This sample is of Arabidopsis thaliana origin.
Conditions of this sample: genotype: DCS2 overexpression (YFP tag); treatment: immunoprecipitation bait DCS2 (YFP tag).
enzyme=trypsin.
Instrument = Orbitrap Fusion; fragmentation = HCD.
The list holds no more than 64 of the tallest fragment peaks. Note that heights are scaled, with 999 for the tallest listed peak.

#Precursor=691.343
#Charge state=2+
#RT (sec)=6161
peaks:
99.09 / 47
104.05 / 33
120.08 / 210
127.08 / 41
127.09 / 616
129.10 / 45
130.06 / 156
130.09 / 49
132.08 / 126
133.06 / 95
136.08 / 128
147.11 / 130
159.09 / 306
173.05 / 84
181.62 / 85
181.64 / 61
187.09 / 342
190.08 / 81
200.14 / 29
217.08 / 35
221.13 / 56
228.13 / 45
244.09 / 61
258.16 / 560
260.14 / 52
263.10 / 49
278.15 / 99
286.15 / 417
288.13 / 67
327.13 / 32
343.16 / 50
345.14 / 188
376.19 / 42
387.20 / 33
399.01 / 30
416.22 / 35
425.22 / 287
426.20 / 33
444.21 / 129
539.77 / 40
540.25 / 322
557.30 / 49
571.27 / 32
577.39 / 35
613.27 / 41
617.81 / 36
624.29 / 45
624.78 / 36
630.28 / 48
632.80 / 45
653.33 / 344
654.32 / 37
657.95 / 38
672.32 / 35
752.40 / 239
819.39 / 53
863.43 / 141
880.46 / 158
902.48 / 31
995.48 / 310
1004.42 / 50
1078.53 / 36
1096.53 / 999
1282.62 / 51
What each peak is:
147.11 → y1 +K
278.15 → y2 +M
425.22 → y3 +F
540.25 → y4 +D
653.33 → y5 +I
752.40 → y6 +V
880.46 → y7 +Q
995.48 → y8 +D
1096.53 → y9 +T
1282.62 → y10 +W
286.15 → b2 +VW
387.20 → b3 +T
630.28 → b5 +DQ
129.10 → y1-H2O
130.09 → y1-NH3
260.14 → y2-H2O
863.43 → y7-NH3
1078.53 → y9-H2O
539.77 → y9-H2O²⁺
632.80 → y10-H2O²⁺
613.27 → b5-NH3
258.16 → a2
200.14 → QV-CO internal
217.08 → TD internal
228.13 → QV internal
244.09 → DQ internal
263.10 → DF internal
288.13 → WT internal
327.13 → TDQ-H2O internal
343.16 → DQV internal
345.14 → TDQ internal
376.19 → IDF internal
444.21 → TDQV internal
104.05 → M immonium
120.08 → F immonium
159.09 → W immonium
Proposed peptide: VWTDQVIDFMK
How sure: 99%
Mods: none; Monoisotopic mass: 1380.6748 Da; Explained intensity: 70%; Bonds covered: 10 of 10; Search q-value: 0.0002; Precursor neutral mass: 1380.671 Da; Order taken from the database: none